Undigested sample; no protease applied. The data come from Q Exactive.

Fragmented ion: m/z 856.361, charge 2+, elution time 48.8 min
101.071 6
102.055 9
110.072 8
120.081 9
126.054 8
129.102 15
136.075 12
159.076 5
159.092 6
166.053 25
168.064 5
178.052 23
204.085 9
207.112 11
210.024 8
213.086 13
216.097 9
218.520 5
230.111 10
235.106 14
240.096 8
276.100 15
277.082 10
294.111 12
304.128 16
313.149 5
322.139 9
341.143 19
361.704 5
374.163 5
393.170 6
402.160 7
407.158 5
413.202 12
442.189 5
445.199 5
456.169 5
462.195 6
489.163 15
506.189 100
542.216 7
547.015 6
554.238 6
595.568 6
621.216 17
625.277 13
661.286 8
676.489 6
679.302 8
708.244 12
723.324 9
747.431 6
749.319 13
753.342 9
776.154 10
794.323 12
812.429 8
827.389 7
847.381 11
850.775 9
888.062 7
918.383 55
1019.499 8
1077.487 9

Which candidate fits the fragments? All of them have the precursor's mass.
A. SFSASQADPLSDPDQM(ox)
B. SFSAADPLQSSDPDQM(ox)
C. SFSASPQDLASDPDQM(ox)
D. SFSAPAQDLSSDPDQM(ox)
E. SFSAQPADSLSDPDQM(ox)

Best fit: A
Matched b and y ions stand at 11 for A, 8 for B, 8 for C, 8 for D and 8 for E.

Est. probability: 99%
Annotated peaks:
506.19 y4
918.38 y8
166.05 y1
341.14 PDQ internal
621.22 y5
304.13 b3-H2O
489.16 y4-NH3
276.10 y2-H2O
235.11 b2
213.09 DP internal
625.28 PLSDPD internal
708.24 y6
794.32 b8
413.20 DPLS internal
294.11 y2
207.11 a2
277.08 y2-NH3
230.11 y2-CH4SO
120.08 imm F
102.06 y1-CH4SO
216.10 SQ internal
322.14 b3
661.29 b7-H2O
679.30 b7
402.16 SQAD internal
101.07 imm Q
462.20 b5-H2O
393.17 b4
442.19 y4-CH4SO
374.16 SASQ internal
159.08 SA internal
456.17 DPDQ internal